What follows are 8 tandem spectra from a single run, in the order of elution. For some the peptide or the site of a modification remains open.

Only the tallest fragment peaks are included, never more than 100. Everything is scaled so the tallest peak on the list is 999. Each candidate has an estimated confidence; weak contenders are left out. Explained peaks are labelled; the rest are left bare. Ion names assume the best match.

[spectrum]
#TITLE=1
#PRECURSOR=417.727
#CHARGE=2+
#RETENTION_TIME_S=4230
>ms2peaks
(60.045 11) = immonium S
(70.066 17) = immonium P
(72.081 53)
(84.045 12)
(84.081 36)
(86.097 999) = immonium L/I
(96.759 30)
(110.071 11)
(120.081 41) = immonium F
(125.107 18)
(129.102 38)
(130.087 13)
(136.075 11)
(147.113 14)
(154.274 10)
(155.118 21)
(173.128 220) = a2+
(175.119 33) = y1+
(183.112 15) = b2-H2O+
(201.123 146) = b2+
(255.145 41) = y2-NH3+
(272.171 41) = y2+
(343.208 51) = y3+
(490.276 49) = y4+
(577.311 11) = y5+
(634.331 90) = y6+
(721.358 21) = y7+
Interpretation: LSGSFAPR
Match confidence: 99%

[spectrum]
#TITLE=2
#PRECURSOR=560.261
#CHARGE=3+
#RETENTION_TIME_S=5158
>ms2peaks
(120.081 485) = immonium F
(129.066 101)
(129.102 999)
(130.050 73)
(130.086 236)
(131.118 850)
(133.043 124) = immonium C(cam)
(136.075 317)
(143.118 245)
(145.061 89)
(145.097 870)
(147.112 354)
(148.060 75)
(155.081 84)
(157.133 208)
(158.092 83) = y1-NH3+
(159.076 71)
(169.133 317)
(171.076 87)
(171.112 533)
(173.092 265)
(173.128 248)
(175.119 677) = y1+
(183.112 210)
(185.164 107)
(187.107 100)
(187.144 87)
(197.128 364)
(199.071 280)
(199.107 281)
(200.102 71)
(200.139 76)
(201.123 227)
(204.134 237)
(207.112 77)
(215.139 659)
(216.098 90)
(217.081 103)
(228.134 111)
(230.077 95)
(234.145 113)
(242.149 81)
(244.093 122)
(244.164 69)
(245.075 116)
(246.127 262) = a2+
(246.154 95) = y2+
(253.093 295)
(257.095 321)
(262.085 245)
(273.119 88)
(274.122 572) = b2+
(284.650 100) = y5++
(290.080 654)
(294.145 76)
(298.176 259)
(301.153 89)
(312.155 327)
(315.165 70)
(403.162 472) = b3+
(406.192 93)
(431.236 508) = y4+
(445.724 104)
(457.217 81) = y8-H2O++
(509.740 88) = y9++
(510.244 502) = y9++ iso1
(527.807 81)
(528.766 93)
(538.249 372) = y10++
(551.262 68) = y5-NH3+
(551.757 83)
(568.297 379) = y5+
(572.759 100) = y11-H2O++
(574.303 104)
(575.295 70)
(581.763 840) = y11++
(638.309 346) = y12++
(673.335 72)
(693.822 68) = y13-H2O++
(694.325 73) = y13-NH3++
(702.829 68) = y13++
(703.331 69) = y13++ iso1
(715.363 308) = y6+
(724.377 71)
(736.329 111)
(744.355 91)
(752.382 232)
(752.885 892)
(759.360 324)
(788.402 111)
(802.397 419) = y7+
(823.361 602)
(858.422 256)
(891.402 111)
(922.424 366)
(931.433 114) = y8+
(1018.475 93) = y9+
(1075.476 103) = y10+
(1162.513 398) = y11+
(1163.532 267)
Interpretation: LC[+57.0215]EISGSESFHNAAR via the M+1 peak
Match confidence: 99%

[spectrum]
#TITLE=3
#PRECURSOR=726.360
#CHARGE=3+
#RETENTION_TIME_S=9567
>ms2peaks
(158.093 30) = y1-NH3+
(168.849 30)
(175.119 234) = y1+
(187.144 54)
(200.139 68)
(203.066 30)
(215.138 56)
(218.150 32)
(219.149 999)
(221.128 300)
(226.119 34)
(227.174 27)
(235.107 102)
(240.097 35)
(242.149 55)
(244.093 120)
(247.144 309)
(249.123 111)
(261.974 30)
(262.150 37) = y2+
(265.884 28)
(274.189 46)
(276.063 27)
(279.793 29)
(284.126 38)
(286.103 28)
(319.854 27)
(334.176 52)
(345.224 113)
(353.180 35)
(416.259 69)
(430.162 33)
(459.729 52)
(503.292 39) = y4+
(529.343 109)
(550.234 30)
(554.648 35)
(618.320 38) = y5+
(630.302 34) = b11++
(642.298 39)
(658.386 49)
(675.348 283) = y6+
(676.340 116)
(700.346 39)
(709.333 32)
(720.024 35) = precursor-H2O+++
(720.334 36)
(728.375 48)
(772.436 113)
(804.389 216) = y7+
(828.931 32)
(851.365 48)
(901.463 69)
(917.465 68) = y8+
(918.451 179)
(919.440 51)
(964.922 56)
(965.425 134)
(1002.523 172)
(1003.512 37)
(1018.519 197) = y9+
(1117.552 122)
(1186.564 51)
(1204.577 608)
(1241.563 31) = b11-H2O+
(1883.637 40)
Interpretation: IAKENDLDC[+57.0215]VTLEGDQISR via the M+1 peak
Match confidence: 90%

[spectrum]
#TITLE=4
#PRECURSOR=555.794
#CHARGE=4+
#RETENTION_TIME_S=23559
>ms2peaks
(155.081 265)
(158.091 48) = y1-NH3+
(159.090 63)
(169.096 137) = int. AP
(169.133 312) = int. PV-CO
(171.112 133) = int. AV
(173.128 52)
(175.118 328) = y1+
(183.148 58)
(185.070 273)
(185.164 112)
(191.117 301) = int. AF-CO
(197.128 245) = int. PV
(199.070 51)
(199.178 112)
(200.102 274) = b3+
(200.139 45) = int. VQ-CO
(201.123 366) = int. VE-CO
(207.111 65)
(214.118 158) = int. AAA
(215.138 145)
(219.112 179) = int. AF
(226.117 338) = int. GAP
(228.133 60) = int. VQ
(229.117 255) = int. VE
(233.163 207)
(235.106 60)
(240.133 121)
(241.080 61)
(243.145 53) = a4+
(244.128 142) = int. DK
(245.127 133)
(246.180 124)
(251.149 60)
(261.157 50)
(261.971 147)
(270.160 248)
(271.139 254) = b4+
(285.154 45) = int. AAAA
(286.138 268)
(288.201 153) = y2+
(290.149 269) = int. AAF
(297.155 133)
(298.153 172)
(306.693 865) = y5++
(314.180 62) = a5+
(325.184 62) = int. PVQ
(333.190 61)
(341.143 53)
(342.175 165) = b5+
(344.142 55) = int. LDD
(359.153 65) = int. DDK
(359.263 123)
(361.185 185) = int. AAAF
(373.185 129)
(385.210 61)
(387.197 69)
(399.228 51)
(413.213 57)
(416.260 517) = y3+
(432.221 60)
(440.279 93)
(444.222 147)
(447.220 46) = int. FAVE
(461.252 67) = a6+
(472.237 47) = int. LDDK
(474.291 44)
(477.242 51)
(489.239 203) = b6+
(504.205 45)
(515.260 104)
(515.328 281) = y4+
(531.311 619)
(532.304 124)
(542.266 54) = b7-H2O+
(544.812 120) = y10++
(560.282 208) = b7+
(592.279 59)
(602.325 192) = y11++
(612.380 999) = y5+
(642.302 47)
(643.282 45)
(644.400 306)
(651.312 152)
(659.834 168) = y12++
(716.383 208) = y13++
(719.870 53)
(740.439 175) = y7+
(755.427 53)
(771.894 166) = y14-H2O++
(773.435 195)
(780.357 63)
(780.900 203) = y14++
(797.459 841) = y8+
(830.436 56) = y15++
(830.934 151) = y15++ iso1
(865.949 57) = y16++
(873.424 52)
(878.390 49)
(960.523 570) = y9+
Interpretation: GAAAAFAVELDDKYGGAPVQIR via the M+1 peak
Match confidence: 99%

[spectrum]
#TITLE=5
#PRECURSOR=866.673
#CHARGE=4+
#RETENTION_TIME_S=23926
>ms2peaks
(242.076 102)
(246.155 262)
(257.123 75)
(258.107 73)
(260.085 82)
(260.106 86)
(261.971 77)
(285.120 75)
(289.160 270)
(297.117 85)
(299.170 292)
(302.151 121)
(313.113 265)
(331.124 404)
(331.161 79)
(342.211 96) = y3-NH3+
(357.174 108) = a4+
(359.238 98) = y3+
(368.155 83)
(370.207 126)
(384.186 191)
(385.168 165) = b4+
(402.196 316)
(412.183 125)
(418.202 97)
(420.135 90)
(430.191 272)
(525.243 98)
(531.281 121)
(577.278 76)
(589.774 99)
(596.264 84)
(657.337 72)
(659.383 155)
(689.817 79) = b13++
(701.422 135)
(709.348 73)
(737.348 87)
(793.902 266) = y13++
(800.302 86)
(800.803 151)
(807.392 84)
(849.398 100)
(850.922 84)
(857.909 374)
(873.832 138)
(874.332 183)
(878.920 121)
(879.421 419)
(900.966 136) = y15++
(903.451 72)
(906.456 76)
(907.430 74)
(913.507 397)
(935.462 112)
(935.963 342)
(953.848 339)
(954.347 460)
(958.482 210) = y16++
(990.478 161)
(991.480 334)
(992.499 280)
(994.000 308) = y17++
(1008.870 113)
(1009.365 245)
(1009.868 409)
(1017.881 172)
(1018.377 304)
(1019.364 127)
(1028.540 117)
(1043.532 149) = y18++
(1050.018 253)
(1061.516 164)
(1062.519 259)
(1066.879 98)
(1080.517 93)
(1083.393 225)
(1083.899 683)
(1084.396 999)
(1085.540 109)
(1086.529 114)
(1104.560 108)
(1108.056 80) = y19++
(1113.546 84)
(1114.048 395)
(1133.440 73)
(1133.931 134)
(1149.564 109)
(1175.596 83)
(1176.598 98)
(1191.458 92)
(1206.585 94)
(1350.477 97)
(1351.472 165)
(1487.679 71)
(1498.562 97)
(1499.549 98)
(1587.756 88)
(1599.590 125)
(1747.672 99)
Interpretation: AEPSEHTIAANQEVAN[+0.9840]TLPFHNKQDFVDALR
Match confidence: 85%

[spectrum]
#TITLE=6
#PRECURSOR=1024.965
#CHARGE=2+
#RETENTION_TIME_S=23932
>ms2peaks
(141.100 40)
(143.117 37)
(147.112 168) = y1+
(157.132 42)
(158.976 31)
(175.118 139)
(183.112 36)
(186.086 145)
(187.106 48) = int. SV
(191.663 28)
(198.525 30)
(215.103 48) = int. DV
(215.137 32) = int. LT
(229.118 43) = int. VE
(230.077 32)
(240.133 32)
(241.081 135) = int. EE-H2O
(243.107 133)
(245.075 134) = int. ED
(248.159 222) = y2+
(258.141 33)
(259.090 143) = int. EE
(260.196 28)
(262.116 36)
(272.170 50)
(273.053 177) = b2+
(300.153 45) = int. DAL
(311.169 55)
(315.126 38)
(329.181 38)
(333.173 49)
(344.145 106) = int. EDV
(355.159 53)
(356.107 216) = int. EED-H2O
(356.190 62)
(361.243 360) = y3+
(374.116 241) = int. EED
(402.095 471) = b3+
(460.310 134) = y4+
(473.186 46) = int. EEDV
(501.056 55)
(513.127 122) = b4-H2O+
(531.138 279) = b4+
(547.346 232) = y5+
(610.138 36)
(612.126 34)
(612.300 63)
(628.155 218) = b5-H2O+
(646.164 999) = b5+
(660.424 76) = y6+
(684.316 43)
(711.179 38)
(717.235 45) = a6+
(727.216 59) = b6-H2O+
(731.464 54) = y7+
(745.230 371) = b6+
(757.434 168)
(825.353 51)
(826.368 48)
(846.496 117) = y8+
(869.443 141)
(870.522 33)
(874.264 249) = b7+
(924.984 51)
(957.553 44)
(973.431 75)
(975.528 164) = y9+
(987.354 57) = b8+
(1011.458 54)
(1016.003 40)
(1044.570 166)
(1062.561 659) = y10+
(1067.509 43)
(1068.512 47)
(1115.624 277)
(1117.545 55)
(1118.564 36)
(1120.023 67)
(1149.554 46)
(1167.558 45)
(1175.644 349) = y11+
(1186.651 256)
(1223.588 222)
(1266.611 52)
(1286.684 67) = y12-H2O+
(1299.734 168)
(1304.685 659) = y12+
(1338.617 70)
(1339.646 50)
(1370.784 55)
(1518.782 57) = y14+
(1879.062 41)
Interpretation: C[+39.9949]EEEDVEISEDALSVLTK
Match confidence: 75%

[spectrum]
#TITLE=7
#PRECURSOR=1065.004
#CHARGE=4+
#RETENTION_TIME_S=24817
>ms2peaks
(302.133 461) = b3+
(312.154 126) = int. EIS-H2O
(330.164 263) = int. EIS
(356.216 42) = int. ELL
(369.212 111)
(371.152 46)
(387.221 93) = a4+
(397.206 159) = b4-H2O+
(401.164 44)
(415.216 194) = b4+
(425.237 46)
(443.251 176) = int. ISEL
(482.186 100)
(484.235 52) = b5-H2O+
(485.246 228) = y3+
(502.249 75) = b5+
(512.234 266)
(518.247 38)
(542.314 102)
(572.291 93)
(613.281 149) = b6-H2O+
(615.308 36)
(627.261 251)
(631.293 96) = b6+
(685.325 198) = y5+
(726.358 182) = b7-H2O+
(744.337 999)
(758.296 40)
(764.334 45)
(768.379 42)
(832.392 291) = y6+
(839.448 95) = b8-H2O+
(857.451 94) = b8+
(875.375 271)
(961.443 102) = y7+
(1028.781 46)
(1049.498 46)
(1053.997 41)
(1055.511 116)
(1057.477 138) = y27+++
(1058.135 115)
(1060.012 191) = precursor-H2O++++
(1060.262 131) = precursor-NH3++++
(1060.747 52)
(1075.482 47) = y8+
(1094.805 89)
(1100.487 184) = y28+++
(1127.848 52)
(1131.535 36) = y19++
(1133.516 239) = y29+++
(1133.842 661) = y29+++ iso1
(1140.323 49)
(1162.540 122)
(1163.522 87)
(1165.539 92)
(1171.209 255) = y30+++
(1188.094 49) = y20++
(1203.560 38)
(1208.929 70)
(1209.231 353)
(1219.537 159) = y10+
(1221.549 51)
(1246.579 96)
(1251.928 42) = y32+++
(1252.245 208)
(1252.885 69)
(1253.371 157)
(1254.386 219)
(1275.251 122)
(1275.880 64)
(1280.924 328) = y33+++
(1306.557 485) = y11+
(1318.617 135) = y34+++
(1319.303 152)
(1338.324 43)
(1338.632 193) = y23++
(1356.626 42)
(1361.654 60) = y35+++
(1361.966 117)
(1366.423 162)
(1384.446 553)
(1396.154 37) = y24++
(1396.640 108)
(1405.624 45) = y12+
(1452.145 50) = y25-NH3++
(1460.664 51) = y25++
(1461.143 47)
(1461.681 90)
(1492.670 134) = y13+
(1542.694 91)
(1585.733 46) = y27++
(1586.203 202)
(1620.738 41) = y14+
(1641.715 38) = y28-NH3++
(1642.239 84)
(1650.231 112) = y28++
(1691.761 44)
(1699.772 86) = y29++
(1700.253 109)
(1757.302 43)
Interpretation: ATEISELLVESYEDGDELRKEEVQSVSGSNEFAEFYR via the M+2 peak
Match confidence: 99%

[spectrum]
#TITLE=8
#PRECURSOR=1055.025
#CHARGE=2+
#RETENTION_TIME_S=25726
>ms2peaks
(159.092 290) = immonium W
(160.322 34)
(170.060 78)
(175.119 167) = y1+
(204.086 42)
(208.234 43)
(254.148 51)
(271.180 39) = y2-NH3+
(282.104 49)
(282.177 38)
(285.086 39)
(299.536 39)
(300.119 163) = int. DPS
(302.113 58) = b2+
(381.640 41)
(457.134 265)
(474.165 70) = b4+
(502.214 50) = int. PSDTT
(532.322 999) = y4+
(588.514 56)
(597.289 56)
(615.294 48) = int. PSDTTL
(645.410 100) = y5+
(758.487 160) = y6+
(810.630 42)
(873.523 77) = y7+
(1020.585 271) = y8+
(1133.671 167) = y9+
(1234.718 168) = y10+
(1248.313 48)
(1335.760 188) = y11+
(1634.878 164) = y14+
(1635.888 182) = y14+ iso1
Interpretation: WDGDPSDTTLFDLIPFLR via the M+1 peak
Match confidence: 99%

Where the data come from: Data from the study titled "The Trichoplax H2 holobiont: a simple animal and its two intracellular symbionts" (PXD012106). Derived from Trichoplax sp. H2. The sample: material: whole animals. The enzyme used for digestion was trypsin. Which instrument and fragmentation? Q Exactive and HCD.